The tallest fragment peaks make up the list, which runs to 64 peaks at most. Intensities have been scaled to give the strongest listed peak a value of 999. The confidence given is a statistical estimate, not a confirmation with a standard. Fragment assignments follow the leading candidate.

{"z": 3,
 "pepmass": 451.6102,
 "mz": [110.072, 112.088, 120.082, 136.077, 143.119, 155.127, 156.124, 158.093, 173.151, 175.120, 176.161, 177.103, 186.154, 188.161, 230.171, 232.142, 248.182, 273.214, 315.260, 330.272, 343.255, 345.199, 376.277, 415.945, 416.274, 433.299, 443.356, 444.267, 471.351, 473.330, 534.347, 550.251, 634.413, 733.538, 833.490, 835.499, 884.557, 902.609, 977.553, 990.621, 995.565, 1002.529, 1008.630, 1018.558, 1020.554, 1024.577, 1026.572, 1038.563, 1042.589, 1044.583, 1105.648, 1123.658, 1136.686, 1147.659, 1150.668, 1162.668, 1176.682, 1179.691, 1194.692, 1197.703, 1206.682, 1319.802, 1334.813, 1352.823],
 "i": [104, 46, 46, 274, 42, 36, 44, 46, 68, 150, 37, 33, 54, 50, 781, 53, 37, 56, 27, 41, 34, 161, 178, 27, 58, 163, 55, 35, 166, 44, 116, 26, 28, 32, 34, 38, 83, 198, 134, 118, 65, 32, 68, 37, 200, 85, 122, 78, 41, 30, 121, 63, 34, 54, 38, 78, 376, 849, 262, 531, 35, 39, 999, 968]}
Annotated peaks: 376.277 (y1 +K(tmt)), 433.299 (y2 +G), 534.347 (y3 +T), 471.351 (b2 +K(tmt)L), 634.413 (b3 +Y), 416.274 (y2-NH3), 330.272 (a1), 443.356 (a2), 136.077 (imm Y), 230.171 (intact tag)
Peptide candidates:
1. K(tmt)LYGQTGK(tmt)	possible
2. (tmt)-KLYGQTGK(tmt)	unlikely
Neutral mass: 1351.809 Da

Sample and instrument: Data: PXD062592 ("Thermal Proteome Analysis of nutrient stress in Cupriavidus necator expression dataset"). Sample organism: Cupriavidus necator H16. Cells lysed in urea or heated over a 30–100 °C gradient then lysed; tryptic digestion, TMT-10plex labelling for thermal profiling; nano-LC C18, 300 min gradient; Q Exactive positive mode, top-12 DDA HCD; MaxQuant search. Sample conditions: strain: H16; material: cells. Proteins were proteolysed with trypsin. Acquired on Q Exactive. Where isotope peaks gave a fragment's charge, it was converted to its singly charged m/z.